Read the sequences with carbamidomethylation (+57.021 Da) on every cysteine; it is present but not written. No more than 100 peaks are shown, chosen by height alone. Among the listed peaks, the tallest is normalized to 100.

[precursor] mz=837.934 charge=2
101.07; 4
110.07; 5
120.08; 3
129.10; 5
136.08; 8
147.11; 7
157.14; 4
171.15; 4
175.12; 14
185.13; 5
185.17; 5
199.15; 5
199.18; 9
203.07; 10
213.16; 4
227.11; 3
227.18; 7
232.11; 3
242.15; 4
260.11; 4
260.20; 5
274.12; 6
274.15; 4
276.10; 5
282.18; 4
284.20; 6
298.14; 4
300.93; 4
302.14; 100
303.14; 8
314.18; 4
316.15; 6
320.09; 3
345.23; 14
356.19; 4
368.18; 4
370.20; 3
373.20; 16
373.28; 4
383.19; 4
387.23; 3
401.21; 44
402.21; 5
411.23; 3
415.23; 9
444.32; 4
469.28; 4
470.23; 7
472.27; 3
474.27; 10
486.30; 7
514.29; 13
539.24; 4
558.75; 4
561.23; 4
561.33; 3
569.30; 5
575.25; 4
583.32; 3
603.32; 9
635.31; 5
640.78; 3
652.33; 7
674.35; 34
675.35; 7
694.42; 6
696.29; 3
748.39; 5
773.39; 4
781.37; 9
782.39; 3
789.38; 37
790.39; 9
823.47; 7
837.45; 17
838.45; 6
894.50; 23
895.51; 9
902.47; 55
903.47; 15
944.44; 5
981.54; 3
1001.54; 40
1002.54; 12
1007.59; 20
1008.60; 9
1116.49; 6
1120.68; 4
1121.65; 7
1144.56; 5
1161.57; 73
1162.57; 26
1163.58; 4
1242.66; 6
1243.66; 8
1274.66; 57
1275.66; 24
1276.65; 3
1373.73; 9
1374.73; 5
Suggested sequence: SDVVLCVLDAEEGIR, 0.99
Modified residues: only the fixed ones; Molecular formula: C70H119N19O26S; Theoretical neutral mass: 1673.8294 Da; Backbone bonds with an ion: 12 of 14; From protein: GTPase Der (der, A0A2R8A0H8); Position in protein: 259-273; Species: Carnobacterium divergens; Neutral mass: 1673.853 Da
Marked peaks:
mz,ion
175.12,y1
345.23,y3
474.27,y4
603.32,y5
674.35,y6
789.38,y7
902.47,y8
1001.54,y9
1161.57,y10
1274.66,y11
1373.73,y12
203.07,b2
302.14,b3
401.21,b4
514.29,b5
773.39,b7
383.19,b4-H2O
274.15,a3
486.30,a5
171.15,int(VV-CO)
185.17,int(VL-CO)
199.15,int(VV)
213.16,int(VL)
232.11,int(CV-CO)
260.11,int(CV)
274.12,int(LC)
314.18,int(DVV)
472.27,int(VVLC)
303.14,b3 13C
402.21,b4 13C
675.35,y6 13C
790.39,y7 13C
903.47,y8 13C
1002.54,y9 13C
1162.57,y10 13C
1163.58,y10 13C2
1275.66,y11 13C
1276.65,y11 13C2
1374.73,y12 13C
Another precursor seems to contribute: MVHNGIEYGDM(ox)QLIAESYALLK (3+, m/z 837.76): y1 147.11, y2 260.20, b3 368.18, y4 444.32, b5 539.24, b6 652.33, y6 694.42, b7 781.37, y7 823.47, y8 894.50, b8 944.44, y9 1007.59, b10 1116.49, y10 1120.68

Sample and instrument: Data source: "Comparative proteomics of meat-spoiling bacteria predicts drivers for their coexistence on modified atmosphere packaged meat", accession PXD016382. Experimental condition: material: bacterial cells; medium: meat simulation medium; time: exponential growth phase. Protease for the digest: trypsin. Fragmentation: HCD; instrument: Q Exactive HF-X.